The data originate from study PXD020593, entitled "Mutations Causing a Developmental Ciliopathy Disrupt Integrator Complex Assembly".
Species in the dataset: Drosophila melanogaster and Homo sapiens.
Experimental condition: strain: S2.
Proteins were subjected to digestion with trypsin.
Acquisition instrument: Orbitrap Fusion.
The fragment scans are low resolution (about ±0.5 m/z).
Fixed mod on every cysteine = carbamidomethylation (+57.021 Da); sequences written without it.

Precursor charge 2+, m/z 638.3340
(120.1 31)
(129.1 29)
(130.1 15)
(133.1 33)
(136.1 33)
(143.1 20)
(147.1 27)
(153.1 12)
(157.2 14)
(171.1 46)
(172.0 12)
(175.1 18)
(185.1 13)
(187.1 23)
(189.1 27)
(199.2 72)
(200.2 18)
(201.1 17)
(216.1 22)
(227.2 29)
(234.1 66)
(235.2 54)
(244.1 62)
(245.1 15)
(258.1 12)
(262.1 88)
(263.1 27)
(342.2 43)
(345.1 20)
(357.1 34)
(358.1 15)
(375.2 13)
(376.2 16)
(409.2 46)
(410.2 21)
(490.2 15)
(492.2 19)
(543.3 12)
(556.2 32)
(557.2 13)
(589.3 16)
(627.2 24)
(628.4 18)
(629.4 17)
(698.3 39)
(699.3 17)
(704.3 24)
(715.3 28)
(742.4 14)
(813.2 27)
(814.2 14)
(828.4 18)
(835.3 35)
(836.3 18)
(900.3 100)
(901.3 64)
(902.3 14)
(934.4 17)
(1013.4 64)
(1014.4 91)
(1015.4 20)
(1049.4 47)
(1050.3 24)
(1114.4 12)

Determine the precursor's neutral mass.
1274.653 Da, the result of (m/z minus 1.00728) times 2.

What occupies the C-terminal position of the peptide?
Lysine, i.e. K.

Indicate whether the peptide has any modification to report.
No modifications to list.

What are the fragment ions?
900.3 is b8, 199.2 is a2, 901.3 is b8 isotope, 1049.4 is y9, 342.2 is b3, 835.3 is y7, 227.2 is b2, 129.1 is y1-H2O, 147.1 is y1, 704.3 is y6, 1050.3 is y9 isotope, 836.3 is y7 isotope, 934.4 is y8, 589.3 is y5, 376.2 is y3, 490.2 is y4, 258.1 is y2-NH3

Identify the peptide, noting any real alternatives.
LLDVMDVNTQK
Certainty: near certain

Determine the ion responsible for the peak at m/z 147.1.
It is y1 at m/z 147.1: the last residue (K), charge 1+.

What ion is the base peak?
The m/z 900.3 peak is b8, meaning the first 8 residues (LLDVMDVN), charge 1+.

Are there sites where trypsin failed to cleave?
None were missed.

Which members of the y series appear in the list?
y1, y3, y4, y5, y6, y7, y8 and y9.